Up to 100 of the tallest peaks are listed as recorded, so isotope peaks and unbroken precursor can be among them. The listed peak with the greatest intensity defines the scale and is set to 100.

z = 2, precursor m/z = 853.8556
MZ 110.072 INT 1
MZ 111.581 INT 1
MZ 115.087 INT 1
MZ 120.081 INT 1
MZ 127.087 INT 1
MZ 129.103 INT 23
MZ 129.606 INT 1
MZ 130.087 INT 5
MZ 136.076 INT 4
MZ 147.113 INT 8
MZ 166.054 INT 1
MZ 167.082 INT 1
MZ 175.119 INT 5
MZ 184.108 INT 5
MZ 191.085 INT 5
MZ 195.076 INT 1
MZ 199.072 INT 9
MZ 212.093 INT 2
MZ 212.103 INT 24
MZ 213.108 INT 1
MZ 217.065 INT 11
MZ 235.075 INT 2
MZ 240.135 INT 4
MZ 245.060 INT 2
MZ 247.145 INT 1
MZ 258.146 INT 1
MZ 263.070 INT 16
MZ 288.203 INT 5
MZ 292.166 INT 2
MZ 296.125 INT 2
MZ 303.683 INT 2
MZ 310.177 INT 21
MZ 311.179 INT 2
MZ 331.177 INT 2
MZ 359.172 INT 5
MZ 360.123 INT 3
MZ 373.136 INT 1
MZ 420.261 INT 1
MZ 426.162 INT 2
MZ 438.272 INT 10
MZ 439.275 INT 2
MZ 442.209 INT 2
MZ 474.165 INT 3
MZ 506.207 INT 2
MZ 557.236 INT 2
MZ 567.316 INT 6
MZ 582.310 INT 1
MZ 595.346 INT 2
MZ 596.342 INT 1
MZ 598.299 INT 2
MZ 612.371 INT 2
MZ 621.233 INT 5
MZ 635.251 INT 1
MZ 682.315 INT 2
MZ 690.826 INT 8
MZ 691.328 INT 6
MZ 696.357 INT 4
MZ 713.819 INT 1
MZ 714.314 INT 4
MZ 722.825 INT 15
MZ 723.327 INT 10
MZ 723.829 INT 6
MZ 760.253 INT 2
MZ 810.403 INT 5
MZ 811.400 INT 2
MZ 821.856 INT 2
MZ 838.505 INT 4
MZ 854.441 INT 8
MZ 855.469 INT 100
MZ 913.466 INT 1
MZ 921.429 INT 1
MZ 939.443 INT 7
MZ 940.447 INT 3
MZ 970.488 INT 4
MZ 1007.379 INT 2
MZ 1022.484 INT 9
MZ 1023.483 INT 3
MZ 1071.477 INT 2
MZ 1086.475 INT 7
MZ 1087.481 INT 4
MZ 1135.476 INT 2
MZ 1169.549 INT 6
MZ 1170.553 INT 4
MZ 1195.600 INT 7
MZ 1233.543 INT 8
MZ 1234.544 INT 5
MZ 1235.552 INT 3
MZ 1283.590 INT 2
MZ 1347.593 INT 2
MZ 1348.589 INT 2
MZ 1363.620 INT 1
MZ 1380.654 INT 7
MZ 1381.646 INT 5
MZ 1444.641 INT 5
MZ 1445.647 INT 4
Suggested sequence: M[Oxidation]DPNFM[Oxidation]ENEEKYK [very strong]
Formula: C72H107N17O27S2
Theoretical neutral mass: 1705.6964 Da
Bonds covered: 11 of 12
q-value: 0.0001
Protein: Pre-mRNA-splicing factor CWC22 homolog (CWC22, Q9HCG8)
Location: 387-399
Species: Homo sapiens
Labelled peaks:
y1-H2O+ 129.103
y2+ 310.177
b2+ 263.070
y11++ 722.825
y11++ isotope 723.327
y3+ 438.272
b2-CH4SO+ 199.072
y8-CH4SO+ 1022.484
y1+ 147.113
y9+ 1233.543
y11-CH4SO++ 690.826
y7+ 939.443
y8+ 1086.475
y4+ 567.316
y11++ 2nd isotope 723.829
y9-CH4SO+ 1169.549
y11-CH4SO++ isotope 691.328
y6+ 810.403
int. PNF 359.172
y11+ 1444.641
y9+ isotope 1234.544
y1-NH3+ 130.087
b5+ 621.233
imm Y 136.076
y11-NH3++ 714.314
y11+ isotope 1445.647
y5+ 696.357
y8+ isotope 1087.481
y9-CH4SO+ isotope 1170.553
y8-CH4SO+ isotope 1023.483
b3+ 360.123
b4+ 474.165
y9+ 2nd isotope 1235.552
y7+ isotope 940.447
b2-H2O+ 245.060
y10-CH4SO+ 1283.590
y2-H2O+ 292.166
prec-CH4SO++ 821.856
y6+ isotope 811.400
a2+ 235.075
y2+ isotope 311.179
y3+ isotope 439.275
int. PNFM[Oxidation] 506.207
b5-CH4SO+ 557.236
y10+ isotope 1348.589
y10+ 1347.593
b3-CH4SO+ 296.125
imm F 120.081
int. ENE 373.136
int. PNFM[Oxidation]E 635.251
y7-H2O+ 921.429
y3-H2O+ 420.261
y11-H2O++ 713.819

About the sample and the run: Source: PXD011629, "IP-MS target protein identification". Sample details: material: SDS-PAGE gel band of immunoprecipitate; treatment: immunoprecipitation with monoclonal antibody; extract: antibody pull-down, in-gel digest. The digest was prepared with trypsin. Note that fragmentation was by HCD.